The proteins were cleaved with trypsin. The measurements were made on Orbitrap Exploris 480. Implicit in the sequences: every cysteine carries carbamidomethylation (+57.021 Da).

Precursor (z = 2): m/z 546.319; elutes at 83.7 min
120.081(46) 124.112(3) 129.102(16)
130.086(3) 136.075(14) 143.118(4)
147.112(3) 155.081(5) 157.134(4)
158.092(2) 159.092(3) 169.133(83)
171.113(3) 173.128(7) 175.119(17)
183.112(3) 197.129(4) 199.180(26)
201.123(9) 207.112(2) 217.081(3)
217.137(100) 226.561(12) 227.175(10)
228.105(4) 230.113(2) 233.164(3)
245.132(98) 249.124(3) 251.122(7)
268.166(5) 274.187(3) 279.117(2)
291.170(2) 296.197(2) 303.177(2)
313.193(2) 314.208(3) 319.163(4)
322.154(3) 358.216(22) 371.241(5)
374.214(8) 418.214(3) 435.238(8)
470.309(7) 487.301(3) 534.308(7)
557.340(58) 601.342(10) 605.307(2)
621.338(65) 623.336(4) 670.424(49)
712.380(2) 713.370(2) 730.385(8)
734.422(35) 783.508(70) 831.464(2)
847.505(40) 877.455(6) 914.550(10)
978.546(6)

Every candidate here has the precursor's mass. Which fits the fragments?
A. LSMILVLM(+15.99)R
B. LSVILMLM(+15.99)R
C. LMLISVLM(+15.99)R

LMLISVLM(+15.99)R, choice C.

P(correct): 99%
Fragment annotation: 175.119 = y1; 322.154 = y2; 435.238 = y3; 534.308 = y4; 621.338 = y5; 734.422 = y6; 847.505 = y7; 978.546 = y8; 245.132 = b2; 358.216 = b3; 158.092 = y1-17; 371.241 = y3-64; 418.214 = y3-17; 470.309 = y4-64; 557.340 = y5-64; 670.424 = y6-64; 783.508 = y7-64; 914.550 = y8-64; 217.137 = a2; 173.128 = int IS-28; 183.112 = int IS-18; 199.180 = int LI-28; 201.123 = int IS; 227.175 = int LI; 296.197 = int LIS-18; 314.208 = int LIS